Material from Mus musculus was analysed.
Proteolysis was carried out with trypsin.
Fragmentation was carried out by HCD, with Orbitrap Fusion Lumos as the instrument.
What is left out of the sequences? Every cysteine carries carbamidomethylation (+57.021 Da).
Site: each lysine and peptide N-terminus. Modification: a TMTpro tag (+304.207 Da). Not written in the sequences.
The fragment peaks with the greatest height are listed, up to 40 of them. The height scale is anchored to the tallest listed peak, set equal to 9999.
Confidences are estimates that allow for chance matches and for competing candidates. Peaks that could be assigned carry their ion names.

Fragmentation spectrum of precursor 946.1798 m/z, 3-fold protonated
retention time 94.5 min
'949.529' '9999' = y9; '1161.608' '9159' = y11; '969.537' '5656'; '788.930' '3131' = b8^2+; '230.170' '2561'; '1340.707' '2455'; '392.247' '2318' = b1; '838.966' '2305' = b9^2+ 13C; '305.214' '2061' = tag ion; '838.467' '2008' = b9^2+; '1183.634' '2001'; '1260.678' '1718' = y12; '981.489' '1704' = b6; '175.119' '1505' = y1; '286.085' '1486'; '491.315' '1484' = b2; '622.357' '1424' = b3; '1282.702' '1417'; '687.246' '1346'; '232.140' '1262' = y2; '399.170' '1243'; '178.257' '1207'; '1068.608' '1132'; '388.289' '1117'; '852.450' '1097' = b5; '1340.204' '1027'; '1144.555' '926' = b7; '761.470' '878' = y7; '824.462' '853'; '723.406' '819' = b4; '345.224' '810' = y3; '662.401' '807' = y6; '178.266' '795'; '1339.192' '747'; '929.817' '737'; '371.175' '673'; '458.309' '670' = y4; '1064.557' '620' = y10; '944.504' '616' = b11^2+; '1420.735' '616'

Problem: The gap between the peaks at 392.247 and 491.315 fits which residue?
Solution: The spacing of 99.068 matches valine (V), whose residue mass is 99.068.

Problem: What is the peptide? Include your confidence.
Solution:
1. SVMTEEYKVPDGMVGFIIGR (0.99)

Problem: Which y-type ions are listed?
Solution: y1, y2, y3, y4, y6, y7, y9, y10, y11 and y12.